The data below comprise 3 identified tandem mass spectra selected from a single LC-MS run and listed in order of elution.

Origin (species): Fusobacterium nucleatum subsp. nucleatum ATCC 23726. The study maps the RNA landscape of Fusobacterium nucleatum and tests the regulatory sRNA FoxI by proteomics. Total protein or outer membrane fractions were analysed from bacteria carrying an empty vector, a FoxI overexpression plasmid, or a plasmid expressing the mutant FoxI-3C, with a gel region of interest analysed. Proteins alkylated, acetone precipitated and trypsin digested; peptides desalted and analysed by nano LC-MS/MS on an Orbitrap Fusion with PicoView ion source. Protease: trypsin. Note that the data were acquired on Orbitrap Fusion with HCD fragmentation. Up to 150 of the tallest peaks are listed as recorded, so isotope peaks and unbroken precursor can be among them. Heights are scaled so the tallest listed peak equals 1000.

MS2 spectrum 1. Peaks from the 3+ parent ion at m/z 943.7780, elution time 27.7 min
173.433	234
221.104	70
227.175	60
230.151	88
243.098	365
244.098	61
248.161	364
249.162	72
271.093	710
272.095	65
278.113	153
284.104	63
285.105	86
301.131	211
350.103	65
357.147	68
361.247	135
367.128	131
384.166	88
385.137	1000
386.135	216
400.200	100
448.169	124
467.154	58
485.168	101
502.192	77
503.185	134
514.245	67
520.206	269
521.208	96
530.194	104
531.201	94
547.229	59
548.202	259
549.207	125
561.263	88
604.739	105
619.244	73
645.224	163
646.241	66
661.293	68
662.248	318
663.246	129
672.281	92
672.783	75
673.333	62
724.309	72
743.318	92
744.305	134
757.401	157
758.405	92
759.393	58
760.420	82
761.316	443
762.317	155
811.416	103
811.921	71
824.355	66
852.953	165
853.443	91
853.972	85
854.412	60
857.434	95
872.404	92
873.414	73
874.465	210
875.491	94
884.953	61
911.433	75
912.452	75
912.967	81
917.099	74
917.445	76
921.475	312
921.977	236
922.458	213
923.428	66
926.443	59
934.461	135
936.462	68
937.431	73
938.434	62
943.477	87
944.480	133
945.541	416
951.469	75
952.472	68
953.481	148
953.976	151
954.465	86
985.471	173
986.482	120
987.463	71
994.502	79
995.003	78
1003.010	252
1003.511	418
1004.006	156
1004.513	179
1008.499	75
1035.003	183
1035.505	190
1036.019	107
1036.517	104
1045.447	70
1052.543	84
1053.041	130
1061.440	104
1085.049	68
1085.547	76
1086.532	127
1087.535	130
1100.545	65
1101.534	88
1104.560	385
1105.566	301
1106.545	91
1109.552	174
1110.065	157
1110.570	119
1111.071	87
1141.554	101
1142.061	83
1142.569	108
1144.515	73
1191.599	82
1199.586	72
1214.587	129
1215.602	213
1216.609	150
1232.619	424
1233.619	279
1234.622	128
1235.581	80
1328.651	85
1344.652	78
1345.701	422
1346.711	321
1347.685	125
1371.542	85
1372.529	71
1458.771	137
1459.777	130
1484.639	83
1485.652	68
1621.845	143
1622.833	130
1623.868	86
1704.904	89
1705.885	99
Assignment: (+26)-EDNYNVYHM(ox)YIIQTENRNELTK
How sure: fairly high
Intensity explained: 61% | Precursor neutral mass: 2828.312 Da
Matched peaks: 248.161: y2 +TK | 361.247: y3 +L | 760.420: y6 +RNE | 874.465: y7 +N | 1003.511: y8 +E | 1104.560: y9 +T | 1232.619: y10 +Q | 1345.701: y11 +I | 1458.771: y12 +I | 1621.845: y13 +Y | 811.416: y13(2+) | 884.953: y14(2+) +M(ox) | 953.481: y15(2+) +H | 1035.003: y16(2+) +Y | 1141.554: y18(2+) +NV | 271.093: b2 +(+26)-ED | 385.137: b3 +N | 548.202: b4 +Y | 662.248: b5 +N | 761.316: b6 +V | 1061.440: b8 +YH | 604.739: b9(2+) +M(ox) | 1371.542: b10 +Y | 1484.639: b11 +I | 230.151: y2-H2O | 857.434: y7-NH3 | 1087.535: y9-NH3 | 1215.602: y10-NH3 | 1704.904: y14-CH4SO | 852.953: y14-CH4SO(2+) | 921.475: y15-CH4SO(2+) | 1003.010: y16-CH4SO(2+) | 1214.587: y19-NH3(2+) | 1328.651: y21-H2O(2+) | 367.128: b3-H2O | 530.194: b4-H2O | 645.224: b5-NH3 | 243.098: a2 | 357.147: a3 | 520.206: a4 | 227.175: II internal | 278.113: NY internal | 301.131: YH internal | 400.200: VYH internal | 448.169: YHM(ox) internal | 514.245: NVYH internal | 249.162: y2+i | 272.095: b2+i | 521.208: a4+i | 549.207: b4+i | 663.246: b5+i | 762.317: b6+i | 811.921: y13(2+)+i | 921.977: y15-CH4SO(2+)+i | 953.976: y15(2+)+i | 1004.513: y8+i | 1035.505: y16(2+)+i | 1105.566: y9+i | 1142.061: y18(2+)+i | 1142.569: y18(2+)+2i | 1216.609: y10-NH3+i | 1233.619: y10+i | 1234.622: y10+2i | 1346.711: y11+i | 1459.777: y12+i | 1485.652: b11+i

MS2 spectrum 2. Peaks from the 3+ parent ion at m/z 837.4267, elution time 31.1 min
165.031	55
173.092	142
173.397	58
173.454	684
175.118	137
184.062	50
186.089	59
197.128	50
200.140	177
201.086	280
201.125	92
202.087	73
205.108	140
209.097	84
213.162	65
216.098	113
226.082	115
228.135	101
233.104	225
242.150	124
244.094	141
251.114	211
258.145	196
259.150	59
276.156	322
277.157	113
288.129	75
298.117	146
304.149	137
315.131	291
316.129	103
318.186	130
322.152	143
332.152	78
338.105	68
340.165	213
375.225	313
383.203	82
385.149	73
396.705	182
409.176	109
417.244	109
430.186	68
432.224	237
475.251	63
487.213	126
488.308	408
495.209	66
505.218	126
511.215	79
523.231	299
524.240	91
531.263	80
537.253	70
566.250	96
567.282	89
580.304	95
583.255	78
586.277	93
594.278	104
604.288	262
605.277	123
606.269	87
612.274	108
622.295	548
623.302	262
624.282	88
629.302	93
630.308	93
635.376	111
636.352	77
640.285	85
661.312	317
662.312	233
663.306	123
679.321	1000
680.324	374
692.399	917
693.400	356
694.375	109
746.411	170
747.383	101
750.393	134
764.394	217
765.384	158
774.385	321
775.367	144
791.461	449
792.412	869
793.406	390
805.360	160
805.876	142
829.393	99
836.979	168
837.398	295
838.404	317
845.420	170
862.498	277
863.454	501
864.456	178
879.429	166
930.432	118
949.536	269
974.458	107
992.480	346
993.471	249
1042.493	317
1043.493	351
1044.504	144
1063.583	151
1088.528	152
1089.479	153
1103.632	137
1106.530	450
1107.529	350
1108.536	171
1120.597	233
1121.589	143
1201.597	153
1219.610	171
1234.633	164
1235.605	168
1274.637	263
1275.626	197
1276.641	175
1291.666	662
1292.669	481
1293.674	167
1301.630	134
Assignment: (ac)-AHASNVGIAENIGNGNSAVGFLVEK
How sure: fairly high
Intensity explained: 66% | Precursor neutral mass: 2509.258 Da
Matched peaks: 276.156: y2 +EK | 375.225: y3 +V | 488.308: y4 +L | 635.376: y5 +F | 318.186: y5(2+) | 692.399: y6 +G | 791.461: y7 +V | 862.498: y8 +A | 949.536: y9 +S | 1063.583: y10 +N | 1120.597: y11 +G | 1234.633: y12 +N | 1291.666: y13 +G | 251.114: b2 +(ac)-AH | 322.152: b3 +A | 409.176: b4 +S | 523.231: b5 +N | 622.295: b6 +V | 679.321: b7 +G | 340.165: b7(2+) | 792.412: b8 +I | 396.705: b8(2+) | 863.454: b9 +A | 432.224: b9(2+) | 992.480: b10 +E | 1106.530: b11 +N | 1219.610: b12 +I | 258.145: y2-H2O | 1274.637: y13-NH3 | 694.375: y14-NH3(2+) | 233.104: b2-H2O | 505.218: b5-H2O | 604.288: b6-H2O | 605.277: b6-NH3 | 661.312: b7-H2O | 774.385: b8-H2O | 775.367: b8-NH3 | 845.420: b9-H2O | 974.458: b10-H2O | 1088.528: b11-H2O | 1089.479: b11-NH3 | 1201.597: b12-H2O | 630.308: b13-NH3(2+) | 173.092: AE-CO internal | 200.140: NI-CO internal | 201.086: AE internal | 213.162: LV internal | 216.098: EN-CO internal | 226.082: EN-H2O internal | 228.135: NI internal | 242.150: GIA internal | 244.094: EN internal | 315.131: AEN internal | 259.150: y2-H2O+i | 277.157: y2+i | 623.302: b6+i | 662.312: b7-H2O+i | 680.324: b7+i | 693.400: y6+i | 864.456: b9+i | 1107.529: b11+i | 1108.536: b11+2i | 1292.669: y13+i | 1293.674: y13+2i

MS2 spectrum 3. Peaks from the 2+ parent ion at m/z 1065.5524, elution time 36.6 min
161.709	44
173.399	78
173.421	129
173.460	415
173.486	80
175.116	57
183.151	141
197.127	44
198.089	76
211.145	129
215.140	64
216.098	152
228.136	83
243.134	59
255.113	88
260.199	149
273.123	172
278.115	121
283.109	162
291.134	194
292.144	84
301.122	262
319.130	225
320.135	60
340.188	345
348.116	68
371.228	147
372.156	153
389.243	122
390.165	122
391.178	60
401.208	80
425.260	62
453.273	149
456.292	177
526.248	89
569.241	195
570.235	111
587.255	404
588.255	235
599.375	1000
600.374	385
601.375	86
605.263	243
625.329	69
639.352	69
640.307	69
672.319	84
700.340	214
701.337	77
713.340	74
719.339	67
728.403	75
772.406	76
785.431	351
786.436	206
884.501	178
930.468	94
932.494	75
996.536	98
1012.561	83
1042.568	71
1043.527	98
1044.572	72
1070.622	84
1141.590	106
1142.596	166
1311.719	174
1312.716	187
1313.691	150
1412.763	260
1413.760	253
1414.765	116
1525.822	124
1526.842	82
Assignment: (ac)-EFANTLTGLEQVGEPIEIK
How sure: fairly high
Intensity explained: 66% | Precursor neutral mass: 2129.090 Da
Matched peaks: 260.199: y2 +IK | 389.243: y3 +E | 599.375: y5 +PI | 728.403: y6 +E | 785.431: y7 +G | 884.501: y8 +V | 1012.561: y9 +Q | 1141.590: y10 +E | 1311.719: y12 +GL | 1412.763: y13 +T | 1525.822: y14 +L | 319.130: b2 +(ac)-EF | 390.165: b3 +A | 605.263: b5 +NT | 371.228: y3-H2O | 301.122: b2-H2O | 372.156: b3-H2O | 587.255: b5-H2O | 700.340: b6-H2O | 291.134: a2 | 183.151: PI-CO internal | 197.127: TL-H2O internal | 211.145: PI internal | 215.140: TL internal | 216.098: NT internal | 228.136: QV internal | 243.134: LE internal | 340.188: EPI internal | 453.273: PIEI internal | 320.135: b2+i | 588.255: b5-H2O+i | 600.374: y5+i | 601.375: y5+2i | 701.337: b6-H2O+i | 786.436: y7+i | 1312.716: y12+i | 1413.760: y13+i | 1414.765: y13+2i